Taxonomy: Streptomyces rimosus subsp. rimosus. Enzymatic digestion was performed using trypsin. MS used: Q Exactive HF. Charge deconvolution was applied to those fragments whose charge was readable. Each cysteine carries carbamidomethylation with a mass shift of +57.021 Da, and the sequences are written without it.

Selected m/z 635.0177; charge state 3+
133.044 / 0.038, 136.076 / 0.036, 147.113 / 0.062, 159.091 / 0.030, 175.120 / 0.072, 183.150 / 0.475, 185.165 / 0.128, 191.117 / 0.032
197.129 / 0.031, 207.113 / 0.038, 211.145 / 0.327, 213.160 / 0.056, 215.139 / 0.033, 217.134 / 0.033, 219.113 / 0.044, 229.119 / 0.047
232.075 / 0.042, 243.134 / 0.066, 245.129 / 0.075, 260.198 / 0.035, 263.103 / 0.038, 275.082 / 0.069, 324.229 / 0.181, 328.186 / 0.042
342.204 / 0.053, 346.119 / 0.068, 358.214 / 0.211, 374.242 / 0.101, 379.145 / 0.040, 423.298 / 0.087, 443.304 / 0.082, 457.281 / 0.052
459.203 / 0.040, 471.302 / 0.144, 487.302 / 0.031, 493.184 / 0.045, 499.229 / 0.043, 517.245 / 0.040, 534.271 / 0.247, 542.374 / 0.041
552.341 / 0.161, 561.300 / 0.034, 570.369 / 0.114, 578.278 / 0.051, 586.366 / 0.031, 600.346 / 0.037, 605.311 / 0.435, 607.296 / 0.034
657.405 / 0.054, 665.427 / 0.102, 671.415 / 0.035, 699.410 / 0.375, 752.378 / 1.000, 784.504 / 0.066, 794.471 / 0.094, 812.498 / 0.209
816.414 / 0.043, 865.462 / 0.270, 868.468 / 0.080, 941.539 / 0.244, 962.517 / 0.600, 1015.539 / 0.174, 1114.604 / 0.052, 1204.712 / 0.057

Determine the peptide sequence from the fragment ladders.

The 3+ precursor at m/z 635.0177 corresponds to a neutral mass of 1902.031 Da.

The y series is read from the C-terminus and starts from water plus a proton (19.018):
y1 147.113: +128.095 = K
y2 260.198: +113.085 = L/I
y3 374.242: +114.044 = N
y4 534.271: +160.029 = C(+57.02)
y5 605.311: +71.040 = A
y6 752.378: +147.067 = F
y7 865.462: +113.084 = L/I
y8 962.517: +97.055 = P
How far from the last y ion to MH+? 940.52 = a gap that this step does not resolve

The b ladder begins at 1.007 (a proton) and is read from the N-terminus:
b2 245.129: +244.122 = perhaps F + P, or L/I + M (order unknown)
b3 358.214: +113.085 = L/I
b4 471.302: +113.088 = L/I
b5 570.369: +99.067 = V
b6 699.410: +129.041 = E
b7 812.498: +113.088 = L/I
b8 941.539: +129.041 = E

What the steps support is <244.122>LLVELEPLFACNLK; they leave the rest open. I and L are not distinguished.

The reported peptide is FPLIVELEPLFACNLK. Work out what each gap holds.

The gap of 244.122 is FP, calculated 244.121.
Calculated mass 1902.032 Da; observed 1902.031 Da.

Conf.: 0.99
Peaks accounted for: 147.113 -> y1 +K | 260.198 -> y2 +L | 374.242 -> y3 +N | 534.271 -> y4 +C | 605.311 -> y5 +A | 752.378 -> y6 +F | 865.462 -> y7 +L | 962.517 -> y8 +P | 245.129 -> b2 +FP | 358.214 -> b3 +L | 471.302 -> b4 +I | 570.369 -> b5 +V | 699.410 -> b6 +E | 812.498 -> b7 +L | 941.539 -> b8 +E | 517.245 -> y4-NH3 | 217.134 -> a2 | 443.304 -> a4 | 542.374 -> a5 | 671.415 -> a6 | 784.504 -> a7 | 183.150 -> PL-CO internal | 185.165 -> IV-CO internal | 191.117 -> FA-CO internal | 211.145 -> PL internal | 213.160 -> IV internal | 215.139 -> EL-CO internal | 219.113 -> FA internal | 229.119 -> VE internal | 232.075 -> AC internal | 243.134 -> EL internal | 275.082 -> CN internal | 324.229 -> PLI internal | 342.204 -> IVE internal | 346.119 -> ACN internal | 379.145 -> FAC internal | 423.298 -> PLIV internal | 459.203 -> ACNL internal | 552.341 -> PLIVE internal | 665.427 -> PLIVEL internal | 133.044 -> imm(C(cam))